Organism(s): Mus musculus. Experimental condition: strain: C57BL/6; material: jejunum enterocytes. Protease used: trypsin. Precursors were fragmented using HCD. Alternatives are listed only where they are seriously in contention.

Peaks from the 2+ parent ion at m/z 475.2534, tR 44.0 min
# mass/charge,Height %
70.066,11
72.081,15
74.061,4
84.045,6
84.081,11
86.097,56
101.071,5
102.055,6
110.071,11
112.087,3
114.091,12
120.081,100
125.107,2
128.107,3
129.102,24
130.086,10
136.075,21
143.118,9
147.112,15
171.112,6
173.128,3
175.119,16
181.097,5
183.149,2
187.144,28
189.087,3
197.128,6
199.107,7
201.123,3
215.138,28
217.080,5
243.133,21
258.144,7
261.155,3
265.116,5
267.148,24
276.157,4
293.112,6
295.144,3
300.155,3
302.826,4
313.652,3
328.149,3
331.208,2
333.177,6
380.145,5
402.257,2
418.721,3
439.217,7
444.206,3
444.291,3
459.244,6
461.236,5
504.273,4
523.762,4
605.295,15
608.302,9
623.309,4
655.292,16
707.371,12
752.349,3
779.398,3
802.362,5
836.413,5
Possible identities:
#1 LEVFQGEK - almost certain
Modifications: none; Molecular formula: C43H68N10O14; Calculated mass: 948.4916 Da; Explained intensity: 54%; Bonds covered: 7 of 7; Source protein: cGMP-dependent protein kinase 2 (Prkg2, Q61410); Organism: Mus musculus; Precursor neutral mass: 948.492 Da; Order not fixed by the main ion series: none
Peak labels:
| m/z | ion |
|---|---|
| 72.081 | Imm-V |
| 84.045 | Imm-E-18 |
| 84.081 | Imm-K-17 |
| 86.097 | Imm-L/I |
| 101.071 | Imm-Q |
| 102.055 | Imm-E |
| 120.081 | Imm-F |
| 129.102 | y1-18 |
| 130.086 | y1-17 |
| 147.112 | y1 |
| 215.138 | a2 |
| 243.133 | b2 |
| 258.144 | y2-18 |
| 276.157 | y2 |
| 333.177 | y3 |
| 444.206 | y4-17 |
| 461.236 | y4 |
| 608.302 | y5 |
| 707.371 | y6 |
| 836.413 | y7 |